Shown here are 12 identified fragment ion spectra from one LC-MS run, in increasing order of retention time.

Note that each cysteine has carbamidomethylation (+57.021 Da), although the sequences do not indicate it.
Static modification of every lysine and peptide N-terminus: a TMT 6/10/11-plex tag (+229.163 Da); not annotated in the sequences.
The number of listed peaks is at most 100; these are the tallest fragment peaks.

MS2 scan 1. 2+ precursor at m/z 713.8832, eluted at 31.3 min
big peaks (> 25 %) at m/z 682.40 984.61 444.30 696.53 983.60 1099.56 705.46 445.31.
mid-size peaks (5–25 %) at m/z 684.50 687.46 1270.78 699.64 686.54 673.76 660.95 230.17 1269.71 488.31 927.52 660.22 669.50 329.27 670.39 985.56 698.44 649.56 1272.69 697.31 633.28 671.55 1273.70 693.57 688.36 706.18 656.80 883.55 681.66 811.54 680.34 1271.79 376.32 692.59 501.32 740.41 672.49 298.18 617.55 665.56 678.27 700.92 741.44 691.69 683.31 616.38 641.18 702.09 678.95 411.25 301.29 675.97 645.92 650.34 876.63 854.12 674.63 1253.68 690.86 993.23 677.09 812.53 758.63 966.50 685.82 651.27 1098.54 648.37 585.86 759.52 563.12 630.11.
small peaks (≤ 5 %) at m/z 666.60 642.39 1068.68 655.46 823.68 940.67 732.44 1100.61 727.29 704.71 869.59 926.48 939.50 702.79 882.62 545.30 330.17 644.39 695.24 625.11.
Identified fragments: y5 at 488.31; y6 at 545.30; y7 at 616.38; y8 at 687.46; y11 at 926.48; y12 at 983.60; y13 at 1098.54; b1 at 329.27; b2 at 444.30; b3 at 501.32; b5 at 669.50; b6 at 740.41; b7 at 811.54; b8 at 882.62; b9 at 939.50; y12-NH3 at 966.50; a1 at 301.29; b2 isotope at 445.31; y8 isotope at 688.36
Peptide matches: {"VDGPAAAAGQGGAR": "near certain"}
Mods: only the fixed ones
Elemental formula: C56[13C]4H100N19[15N]O20

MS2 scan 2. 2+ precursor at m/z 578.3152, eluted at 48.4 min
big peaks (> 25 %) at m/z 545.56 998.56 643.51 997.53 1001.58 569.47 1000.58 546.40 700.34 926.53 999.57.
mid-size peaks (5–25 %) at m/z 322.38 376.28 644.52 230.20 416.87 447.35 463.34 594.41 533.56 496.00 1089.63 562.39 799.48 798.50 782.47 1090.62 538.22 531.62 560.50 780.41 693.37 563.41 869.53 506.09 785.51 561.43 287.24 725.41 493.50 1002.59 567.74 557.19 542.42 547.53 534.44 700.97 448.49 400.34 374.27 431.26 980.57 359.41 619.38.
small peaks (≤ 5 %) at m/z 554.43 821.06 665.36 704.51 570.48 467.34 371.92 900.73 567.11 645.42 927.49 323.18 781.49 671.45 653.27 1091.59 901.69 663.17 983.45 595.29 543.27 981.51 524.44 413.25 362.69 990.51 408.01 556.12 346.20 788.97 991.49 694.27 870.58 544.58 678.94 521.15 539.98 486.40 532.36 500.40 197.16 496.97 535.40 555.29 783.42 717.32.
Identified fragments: y1 at 376.28; y2 at 463.34; y3 at 594.41; y4 at 725.41; y5 at 782.47; y6 at 869.53; b1 at 287.24; b2 at 374.27; b3 at 431.26; b4 at 562.39; b5 at 693.37; b6 at 780.41; b3-H2O at 413.25; a2 at 346.20; precursor-H2O++ at 569.47; y3 isotope at 595.29; b5 isotope at 694.27; b6 isotope at 781.49; y5 isotope at 783.42; y6 isotope at 870.58
Peptide matches: {"GSGMMSK": "very likely"}
Mods: only the fixed ones
Elemental formula: C42[13C]8H88N10[15N]2O14S2

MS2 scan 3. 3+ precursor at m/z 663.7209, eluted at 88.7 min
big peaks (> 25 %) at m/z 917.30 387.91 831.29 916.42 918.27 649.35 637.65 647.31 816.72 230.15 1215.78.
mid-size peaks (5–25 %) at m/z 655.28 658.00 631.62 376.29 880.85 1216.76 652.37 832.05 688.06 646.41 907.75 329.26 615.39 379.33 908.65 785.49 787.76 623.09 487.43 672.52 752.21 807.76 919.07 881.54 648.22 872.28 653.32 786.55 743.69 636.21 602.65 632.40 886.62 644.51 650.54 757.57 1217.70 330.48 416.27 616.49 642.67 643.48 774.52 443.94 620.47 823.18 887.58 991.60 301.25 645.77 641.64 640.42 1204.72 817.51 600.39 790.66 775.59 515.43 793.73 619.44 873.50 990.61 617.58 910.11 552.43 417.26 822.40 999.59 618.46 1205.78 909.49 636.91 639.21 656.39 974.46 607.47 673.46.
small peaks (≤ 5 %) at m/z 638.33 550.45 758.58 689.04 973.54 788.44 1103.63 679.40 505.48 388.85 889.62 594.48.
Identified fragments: y1 at 376.29; y4 at 774.52; y4++ at 387.91; y5 at 889.62; y6 at 990.61; y7 at 1103.63; y7++ at 552.43; y8 at 1204.72; y10++ at 688.06; y11++ at 752.21; y12++ at 787.76; y13++ at 831.29; b1 at 329.26; b2 at 416.27; b3 at 487.43; b4 at 615.39; b5 at 672.52; b6 at 785.49; b7 at 886.62; b7++ at 443.94; b8 at 999.59; b10 at 1215.78; b13++ at 807.76; y6-NH3 at 973.54; b5-NH3 at 655.28; a1 at 301.25; a6 or y4-NH3 at 757.57; precursor-H2O+++ at 658.00; b4 isotope at 616.49; b5 isotope at 673.46; b6 isotope at 786.55; y8 isotope at 1205.78; b10 isotope at 1216.76
Peptide matches: {"VSAQGITLTDNQRK": "near certain"}
Mods: only the fixed ones
Elemental formula: C79[13C]8H151N23[15N]2O27

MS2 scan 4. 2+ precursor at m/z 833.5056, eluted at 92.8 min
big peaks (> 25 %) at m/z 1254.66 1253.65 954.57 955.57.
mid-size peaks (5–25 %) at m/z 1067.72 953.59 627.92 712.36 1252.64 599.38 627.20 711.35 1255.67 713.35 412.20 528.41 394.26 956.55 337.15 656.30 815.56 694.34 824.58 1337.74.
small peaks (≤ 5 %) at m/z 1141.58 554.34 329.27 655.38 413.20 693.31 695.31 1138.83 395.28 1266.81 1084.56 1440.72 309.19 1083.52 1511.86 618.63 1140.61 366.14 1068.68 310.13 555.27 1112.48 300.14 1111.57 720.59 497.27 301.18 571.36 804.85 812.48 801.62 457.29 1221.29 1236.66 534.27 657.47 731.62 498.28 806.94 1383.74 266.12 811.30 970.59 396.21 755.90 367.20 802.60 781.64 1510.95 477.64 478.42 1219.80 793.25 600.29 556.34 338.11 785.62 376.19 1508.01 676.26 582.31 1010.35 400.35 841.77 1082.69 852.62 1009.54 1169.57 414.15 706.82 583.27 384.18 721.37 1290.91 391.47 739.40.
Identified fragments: y10 at 1067.72; y11 at 1138.83; y13 at 1266.81; y14 at 1337.74; b1 at 329.27; b3 at 457.29; b4 at 528.41; b5 at 599.38; y9-NH3 at 953.59; precursor-H2O++ at 824.58; b5 isotope at 600.29; y10 isotope at 1068.68
Peptide matches: {"VAGAAPPAAAAAAAK": "very likely"}
Mods: only the fixed ones
Elemental formula: C69[13C]8H130N18[15N]2O20

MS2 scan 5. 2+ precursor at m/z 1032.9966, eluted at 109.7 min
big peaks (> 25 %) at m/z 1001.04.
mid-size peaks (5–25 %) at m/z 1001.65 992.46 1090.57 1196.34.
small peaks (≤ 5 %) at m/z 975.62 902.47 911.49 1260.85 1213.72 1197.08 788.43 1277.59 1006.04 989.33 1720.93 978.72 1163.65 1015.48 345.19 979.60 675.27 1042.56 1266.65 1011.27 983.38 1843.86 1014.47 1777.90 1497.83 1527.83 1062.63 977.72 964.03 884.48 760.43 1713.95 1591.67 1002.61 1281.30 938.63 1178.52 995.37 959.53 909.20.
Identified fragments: y8 at 975.62; y11 at 1277.59; b5 at 788.43; b6 at 902.47; b7 at 959.53; b8 at 1090.57; b6-H2O at 884.48
Peptide matches: {"DENSINGMPNM[Oxidation]TVELR": "very likely"}
Mods: oxidation on M11
Elemental formula: C81[13C]4H142N23[15N]O31S2

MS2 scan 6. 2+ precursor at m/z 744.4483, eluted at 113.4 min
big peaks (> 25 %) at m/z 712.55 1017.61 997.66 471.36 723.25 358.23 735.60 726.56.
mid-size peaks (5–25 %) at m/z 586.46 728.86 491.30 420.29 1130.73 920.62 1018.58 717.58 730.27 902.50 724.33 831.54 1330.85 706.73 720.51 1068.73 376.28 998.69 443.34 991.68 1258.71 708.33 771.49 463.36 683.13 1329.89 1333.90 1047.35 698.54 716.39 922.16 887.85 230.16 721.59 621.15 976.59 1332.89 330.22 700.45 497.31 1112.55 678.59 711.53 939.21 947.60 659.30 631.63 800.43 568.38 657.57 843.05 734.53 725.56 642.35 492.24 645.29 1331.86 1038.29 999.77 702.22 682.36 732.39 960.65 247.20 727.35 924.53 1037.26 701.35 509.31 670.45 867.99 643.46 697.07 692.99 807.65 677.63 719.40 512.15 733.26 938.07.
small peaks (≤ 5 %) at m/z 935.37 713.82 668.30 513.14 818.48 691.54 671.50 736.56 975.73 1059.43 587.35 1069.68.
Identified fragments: y5 at 497.31; y11 at 1017.61; y11++ at 509.31; y12 at 1130.73; b1 at 358.23; b2 at 471.36; b6 at 807.65; b8 at 991.68; b5-NH3 at 719.40; a1 at 330.22; a2 at 443.34; y10 or b7 at 920.62; precursor-H2O++ at 735.60; y11 isotope at 1018.58
Peptide matches: {"QLPPAALAPGAPR": "very likely"}
Mods: only the fixed ones
Elemental formula: C65[13C]4H115N18[15N]O17

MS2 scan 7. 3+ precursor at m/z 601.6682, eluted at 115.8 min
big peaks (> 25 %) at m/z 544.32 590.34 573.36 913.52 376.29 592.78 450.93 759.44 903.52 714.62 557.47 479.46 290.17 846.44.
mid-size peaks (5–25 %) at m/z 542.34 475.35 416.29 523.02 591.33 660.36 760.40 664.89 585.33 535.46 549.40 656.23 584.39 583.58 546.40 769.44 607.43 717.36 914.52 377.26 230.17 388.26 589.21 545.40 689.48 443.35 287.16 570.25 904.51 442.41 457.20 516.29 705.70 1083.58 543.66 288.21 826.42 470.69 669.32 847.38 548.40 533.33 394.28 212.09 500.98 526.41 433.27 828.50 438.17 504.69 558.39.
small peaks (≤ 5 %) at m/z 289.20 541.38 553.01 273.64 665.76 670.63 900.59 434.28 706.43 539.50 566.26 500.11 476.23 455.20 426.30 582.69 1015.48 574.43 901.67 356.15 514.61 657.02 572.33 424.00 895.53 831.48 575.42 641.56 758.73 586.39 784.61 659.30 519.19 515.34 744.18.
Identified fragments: y1 at 376.29; y2 at 475.35; y3 at 590.34; y4 at 689.48; y6 at 900.59; y6++ at 450.93; y7++ at 479.46; y8++ at 523.02; b4 at 660.36; b5 at 759.44; b6 at 846.44; b7 at 903.52; b10++ at 607.43; b11++ at 664.89; b12++ at 714.62; y3-NH3 at 573.36; b7-H2O++ at 443.35; y1 isotope at 377.26; y2 isotope at 476.23; y3-NH3 isotope at 574.43; y3 isotope at 591.33; b5 isotope at 760.40; b6 isotope at 847.38; b7 isotope at 904.51
Peptide matches: {"SDIDVSGPNVDVK": "near certain"}
Mods: only the fixed ones
Elemental formula: C72[13C]8H133N17[15N]2O27

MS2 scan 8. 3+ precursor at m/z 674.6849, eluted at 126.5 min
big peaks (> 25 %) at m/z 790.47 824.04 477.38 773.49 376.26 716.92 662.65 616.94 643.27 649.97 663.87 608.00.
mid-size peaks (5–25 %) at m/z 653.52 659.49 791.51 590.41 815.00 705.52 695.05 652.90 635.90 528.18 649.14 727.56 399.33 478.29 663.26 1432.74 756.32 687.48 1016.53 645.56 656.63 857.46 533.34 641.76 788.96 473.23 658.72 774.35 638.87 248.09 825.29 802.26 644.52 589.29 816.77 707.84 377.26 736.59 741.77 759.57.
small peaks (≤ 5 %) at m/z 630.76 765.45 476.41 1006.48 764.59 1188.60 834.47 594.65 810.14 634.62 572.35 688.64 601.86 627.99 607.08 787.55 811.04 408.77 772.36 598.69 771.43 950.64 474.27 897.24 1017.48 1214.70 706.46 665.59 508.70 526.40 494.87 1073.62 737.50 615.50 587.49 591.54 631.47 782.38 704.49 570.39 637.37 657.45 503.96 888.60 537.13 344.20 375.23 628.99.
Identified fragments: y1 at 376.26; y2 at 477.38; y3 at 590.41; y4 at 705.52; y5 at 834.47; y7 at 1006.48; y7++ at 503.96; y9++ at 616.94; b3 at 533.34; b5 at 790.47; b7 at 1016.53; b8 at 1073.62; b9 at 1188.60; b10++ at 659.49; b11 at 1432.74; b11++ at 716.92; b12++ at 773.49; y4-H2O at 687.48; y9-H2O at 1214.70; y9-H2O++ at 608.00; y2 isotope at 478.29; y3 isotope at 591.54; y4-H2O isotope at 688.64; y4 isotope at 706.46; b5 isotope at 791.51; b7 isotope at 1017.48
Peptide matches: {"FGVEQPEGDEDLTK": "near certain"}
Mods: only the fixed ones
Elemental formula: C83[13C]8H142N18[15N]2O31

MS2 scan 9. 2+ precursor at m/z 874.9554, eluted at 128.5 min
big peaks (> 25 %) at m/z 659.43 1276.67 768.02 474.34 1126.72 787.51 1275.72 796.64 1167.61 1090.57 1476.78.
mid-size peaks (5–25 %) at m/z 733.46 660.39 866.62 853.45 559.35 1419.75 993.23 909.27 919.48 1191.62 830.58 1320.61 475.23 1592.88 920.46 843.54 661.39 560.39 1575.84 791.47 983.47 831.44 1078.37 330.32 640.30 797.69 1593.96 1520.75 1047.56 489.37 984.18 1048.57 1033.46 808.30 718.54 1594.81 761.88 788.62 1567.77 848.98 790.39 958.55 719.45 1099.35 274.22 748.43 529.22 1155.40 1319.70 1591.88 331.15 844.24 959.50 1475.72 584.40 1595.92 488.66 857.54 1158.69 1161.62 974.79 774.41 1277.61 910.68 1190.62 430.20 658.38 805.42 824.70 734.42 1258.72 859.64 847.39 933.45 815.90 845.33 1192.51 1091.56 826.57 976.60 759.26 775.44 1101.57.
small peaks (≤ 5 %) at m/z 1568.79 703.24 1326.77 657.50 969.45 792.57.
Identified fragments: y2 at 274.22; y4 at 474.34; y8 at 830.58; y9 at 958.55; y11 at 1190.62; y12 at 1319.70; b2 at 430.20; b3 at 559.35; b5 at 791.47; b6 at 919.48; b7 at 976.60; b8 at 1047.56; b10 at 1275.72; b12 at 1475.72; b5-NH3 at 774.41; b10-NH3 at 1258.72; y4 isotope at 475.23; b5 isotope at 792.57
Peptide matches: {"TVETMQGALDAEVR": "very likely"}
Mods: only the fixed ones
Elemental formula: C70[13C]4H126N19[15N]O26S

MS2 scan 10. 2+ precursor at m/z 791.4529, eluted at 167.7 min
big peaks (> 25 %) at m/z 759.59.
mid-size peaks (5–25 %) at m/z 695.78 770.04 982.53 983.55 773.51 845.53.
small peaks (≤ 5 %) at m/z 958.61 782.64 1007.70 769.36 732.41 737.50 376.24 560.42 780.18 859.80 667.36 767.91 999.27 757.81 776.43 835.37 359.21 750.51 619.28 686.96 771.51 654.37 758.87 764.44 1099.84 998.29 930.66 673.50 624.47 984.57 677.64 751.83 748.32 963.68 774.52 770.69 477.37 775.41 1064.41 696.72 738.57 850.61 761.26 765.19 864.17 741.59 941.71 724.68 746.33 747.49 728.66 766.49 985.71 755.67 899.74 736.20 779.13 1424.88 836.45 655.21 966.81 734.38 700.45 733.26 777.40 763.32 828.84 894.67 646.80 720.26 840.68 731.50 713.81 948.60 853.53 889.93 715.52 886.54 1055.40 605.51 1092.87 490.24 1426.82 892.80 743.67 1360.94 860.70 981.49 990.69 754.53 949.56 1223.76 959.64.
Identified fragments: y1 at 376.24; y3 at 624.47; y4 at 737.50; b1 at 359.21; b3 at 619.28; b4 at 732.41; b5 at 845.53; b6 at 958.61; a6 at 930.66; precursor-H2O++ at 782.64; b4 isotope at 733.26; y4 isotope at 738.57; b6 isotope at 959.64
Peptide matches: {"EMELLIM[Oxidation]TK": "very likely"}
Mods: oxidation on M7
Elemental formula: C64[13C]8H126N12[15N]2O20S2

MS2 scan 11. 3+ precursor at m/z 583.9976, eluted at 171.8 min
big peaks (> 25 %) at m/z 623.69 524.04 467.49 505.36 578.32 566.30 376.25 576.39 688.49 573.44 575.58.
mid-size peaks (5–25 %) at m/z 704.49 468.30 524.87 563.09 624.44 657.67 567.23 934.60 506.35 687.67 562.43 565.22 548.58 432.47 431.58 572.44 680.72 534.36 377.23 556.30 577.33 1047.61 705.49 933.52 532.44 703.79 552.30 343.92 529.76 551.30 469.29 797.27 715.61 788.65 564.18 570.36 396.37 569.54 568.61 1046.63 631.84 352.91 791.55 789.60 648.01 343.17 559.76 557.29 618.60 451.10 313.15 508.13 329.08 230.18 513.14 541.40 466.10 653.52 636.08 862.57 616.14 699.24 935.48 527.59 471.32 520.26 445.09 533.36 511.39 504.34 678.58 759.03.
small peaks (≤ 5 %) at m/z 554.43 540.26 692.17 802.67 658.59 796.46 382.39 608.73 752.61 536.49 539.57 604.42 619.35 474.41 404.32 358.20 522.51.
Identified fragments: y1 at 376.25; y2 at 504.34; y3 at 575.58; y4 at 688.49; y8++ at 566.30; y10++ at 704.49; b1 at 343.17; b6 at 933.52; b6++ at 467.49; b9++ at 623.69; precursor-H2O+++ at 578.32; y1 isotope at 377.23
Peptide matches: {"LYNSPEELAQK": "very likely", "LM[Oxidation]DVSPFLPEK": "long shot"}
Mods: only the fixed ones
Elemental formula: C73[13C]8H130N16[15N]2O24

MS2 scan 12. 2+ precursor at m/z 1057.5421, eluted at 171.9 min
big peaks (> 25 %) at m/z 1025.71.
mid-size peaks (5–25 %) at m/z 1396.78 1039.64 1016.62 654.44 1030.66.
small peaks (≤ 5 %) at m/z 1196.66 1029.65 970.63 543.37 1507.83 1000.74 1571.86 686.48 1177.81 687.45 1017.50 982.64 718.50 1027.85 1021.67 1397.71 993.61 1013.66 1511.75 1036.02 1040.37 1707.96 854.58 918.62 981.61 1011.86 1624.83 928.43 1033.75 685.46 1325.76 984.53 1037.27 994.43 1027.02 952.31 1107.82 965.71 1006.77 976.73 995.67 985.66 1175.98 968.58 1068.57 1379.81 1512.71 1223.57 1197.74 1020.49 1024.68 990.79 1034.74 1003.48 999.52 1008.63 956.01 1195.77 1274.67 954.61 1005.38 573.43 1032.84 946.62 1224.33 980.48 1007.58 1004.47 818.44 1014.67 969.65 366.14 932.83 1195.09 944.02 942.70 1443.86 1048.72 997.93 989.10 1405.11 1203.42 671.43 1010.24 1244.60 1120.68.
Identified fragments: y5 at 543.37; y10 at 1196.66; y12 at 1396.78; y13 at 1511.75; b4 at 718.50; b11 at 1571.86; y6-NH3 at 654.44; b7-NH3 at 1029.65; y10 isotope at 1197.74; y12 isotope at 1397.71; y13 isotope at 1512.71
Peptide matches: {"LM[Oxidation]IDAEQSYFQPAISR": "very likely"}
Mods: oxidation on M2
Elemental formula: C91[13C]4H149N22[15N]O29S

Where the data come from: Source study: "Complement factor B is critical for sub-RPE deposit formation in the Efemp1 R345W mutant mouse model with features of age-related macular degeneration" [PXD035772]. This sample is of Mus musculus origin. Digest: trypsin. For these measurements the instrument was Orbitrap Fusion Lumos and fragmentation was done by CID. MS2 resolution: low (0.5 m/z tolerance).